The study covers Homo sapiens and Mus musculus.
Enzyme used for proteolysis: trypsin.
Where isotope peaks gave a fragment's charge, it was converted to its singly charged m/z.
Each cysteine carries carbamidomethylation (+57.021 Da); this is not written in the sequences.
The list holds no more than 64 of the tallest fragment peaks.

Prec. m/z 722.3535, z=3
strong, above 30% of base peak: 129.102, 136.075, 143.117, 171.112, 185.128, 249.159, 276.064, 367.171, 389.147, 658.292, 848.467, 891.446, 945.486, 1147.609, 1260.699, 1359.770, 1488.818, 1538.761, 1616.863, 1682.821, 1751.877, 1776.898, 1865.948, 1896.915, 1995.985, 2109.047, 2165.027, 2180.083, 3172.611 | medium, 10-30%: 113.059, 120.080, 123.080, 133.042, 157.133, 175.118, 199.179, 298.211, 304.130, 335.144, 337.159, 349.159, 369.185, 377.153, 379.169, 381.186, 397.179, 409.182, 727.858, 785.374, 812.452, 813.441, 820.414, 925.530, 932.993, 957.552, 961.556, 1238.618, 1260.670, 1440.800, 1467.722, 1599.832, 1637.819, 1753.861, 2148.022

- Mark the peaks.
  1776.90  y(16)
276.06  b(2)
1488.82  y(14)
1616.86  y(15)
2165.03  precursor
1359.77  y(13)
1147.61  y(11)
848.47  y(8)
945.49  y(17)++
1260.70  y(12)
389.15  b(3)
1599.83  y(15)-NH3
120.08  F immonium
133.04  a(1)
961.56  y(9)
175.12  y(1)

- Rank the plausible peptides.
    CDLCQEVLADIGFVKNAGR - 99%

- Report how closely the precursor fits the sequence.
  The error is -0.8 ppm, given a calculated m/z of 722.3541.